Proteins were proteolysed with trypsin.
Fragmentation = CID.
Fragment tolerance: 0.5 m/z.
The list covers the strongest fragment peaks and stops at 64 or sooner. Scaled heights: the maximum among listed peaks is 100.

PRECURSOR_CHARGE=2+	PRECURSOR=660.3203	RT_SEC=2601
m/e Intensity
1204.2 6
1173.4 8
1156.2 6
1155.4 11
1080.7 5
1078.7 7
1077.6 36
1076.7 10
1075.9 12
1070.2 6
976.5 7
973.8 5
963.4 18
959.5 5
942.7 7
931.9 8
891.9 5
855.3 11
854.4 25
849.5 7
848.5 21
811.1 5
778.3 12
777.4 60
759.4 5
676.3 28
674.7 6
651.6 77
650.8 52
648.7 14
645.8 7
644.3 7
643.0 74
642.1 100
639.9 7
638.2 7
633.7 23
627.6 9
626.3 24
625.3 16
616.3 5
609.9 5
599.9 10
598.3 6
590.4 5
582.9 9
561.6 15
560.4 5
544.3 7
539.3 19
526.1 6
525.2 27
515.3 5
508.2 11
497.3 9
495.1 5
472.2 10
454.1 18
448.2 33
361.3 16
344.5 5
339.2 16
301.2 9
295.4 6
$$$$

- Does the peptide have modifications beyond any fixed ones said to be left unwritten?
  No, there is none to report.

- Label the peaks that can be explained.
  b3-H2O	339.2
y3	361.3
y4	448.2
b4-H2O	454.1
b4	472.2
a5	515.3
b5-H2O	525.2
y10++	539.3
y5-NH3	544.3
a6	616.3
b6-H2O	626.3
b6	644.3
parent-H2O++	651.6
y6	676.3
y7	777.4
y7 M+1	778.3
y8	848.5
y8 M+1	849.5
b8-H2O	854.4
b8-H2O M+1	855.3
b9	959.5
y9	963.4
y10	1077.6
y10 M+1	1078.7
b11-H2O	1155.4

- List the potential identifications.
  ELNDATDLSDVK 0.99